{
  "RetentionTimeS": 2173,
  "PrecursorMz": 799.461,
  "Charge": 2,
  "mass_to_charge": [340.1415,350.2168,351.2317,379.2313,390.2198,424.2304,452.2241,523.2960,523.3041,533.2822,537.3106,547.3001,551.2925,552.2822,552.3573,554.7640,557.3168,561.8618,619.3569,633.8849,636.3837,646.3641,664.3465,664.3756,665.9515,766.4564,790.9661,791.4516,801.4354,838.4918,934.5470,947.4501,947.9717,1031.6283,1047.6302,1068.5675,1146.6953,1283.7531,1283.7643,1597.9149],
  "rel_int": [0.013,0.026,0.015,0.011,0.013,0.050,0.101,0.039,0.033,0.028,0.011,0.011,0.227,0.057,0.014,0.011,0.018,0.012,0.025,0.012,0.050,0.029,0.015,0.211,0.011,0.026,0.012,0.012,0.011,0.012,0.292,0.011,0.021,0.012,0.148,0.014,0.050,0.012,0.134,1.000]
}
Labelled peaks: [(766.4564, "y(7)"), (934.5470, "y(9)"), (1047.6302, "y(10)"), (1146.6953, "y(11)"), (1283.7531, "y(12)"), (452.2241, "b(5)"), (551.2925, "b(6)"), (664.3756, "b(7)"), (533.2822, "b(6)-H2O"), (646.3641, "b(7)-H2O"), (424.2304, "a(5)"), (523.2960, "a(6)"), (636.3837, "a(7)"), (1597.9149, "precursor"), (350.2168, "IHV internal"), (379.2313, "LPAP internal")]
Candidate: GGSIHVLPAPIPNAVR
P(correct): 90%
Monoisotopic mass: 1596.9100 Da
Intensity explained: 82%
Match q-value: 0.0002
Taxon: Caulobacter vibrioides
Neutral mass: 1596.907 Da
Residues whose order the peaks leave open: G1-I4, P8-A9, P10-R16

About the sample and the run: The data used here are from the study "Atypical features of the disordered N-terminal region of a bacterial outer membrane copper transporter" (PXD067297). Organism of origin: Caulobacter vibrioides NA1000. The protein sample was treated with trypsin for digestion. Acquired on timsTOF Pro.